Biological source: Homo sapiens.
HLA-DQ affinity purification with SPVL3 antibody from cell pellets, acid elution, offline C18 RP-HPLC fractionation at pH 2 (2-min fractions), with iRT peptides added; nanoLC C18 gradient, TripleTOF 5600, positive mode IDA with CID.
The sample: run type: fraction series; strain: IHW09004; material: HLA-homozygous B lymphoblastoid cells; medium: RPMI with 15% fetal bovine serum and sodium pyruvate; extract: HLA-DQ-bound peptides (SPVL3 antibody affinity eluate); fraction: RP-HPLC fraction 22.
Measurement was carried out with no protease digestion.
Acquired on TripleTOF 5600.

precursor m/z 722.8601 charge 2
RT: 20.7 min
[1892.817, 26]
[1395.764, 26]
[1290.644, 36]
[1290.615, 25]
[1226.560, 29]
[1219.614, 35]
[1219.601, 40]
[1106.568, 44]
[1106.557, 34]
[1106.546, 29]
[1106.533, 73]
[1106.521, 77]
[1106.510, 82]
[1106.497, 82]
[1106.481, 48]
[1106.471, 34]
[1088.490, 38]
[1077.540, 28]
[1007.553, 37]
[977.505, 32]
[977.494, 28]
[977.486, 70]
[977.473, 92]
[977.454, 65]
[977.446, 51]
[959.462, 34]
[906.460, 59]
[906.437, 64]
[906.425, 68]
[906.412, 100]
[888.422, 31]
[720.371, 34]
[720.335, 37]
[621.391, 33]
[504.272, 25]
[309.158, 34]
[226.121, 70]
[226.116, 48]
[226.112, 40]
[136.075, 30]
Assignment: GPALEAWTDRELS 99%
Chemical formula: C63H97N17O22
Monoisotopic mass: 1443.6994 Da
Precursor error: +4.3 ppm
Explained intensity: 29%
Backbone bonds with an ion: 7 of 12
Order not fixed by the main ion series: G1-P2, W7-D9, R10-E11, L12-S13
Labelled peaks: 226.121: b3+, 504.272: y4+, 888.422: y7-H2O+, 906.437: y7+, 959.462: y8-H2O+, 977.473: y8+, 1088.490: y9-H2O+, 1106.510: y9+, 1219.601: y10+, 1226.560: b11+, 1290.644: y11+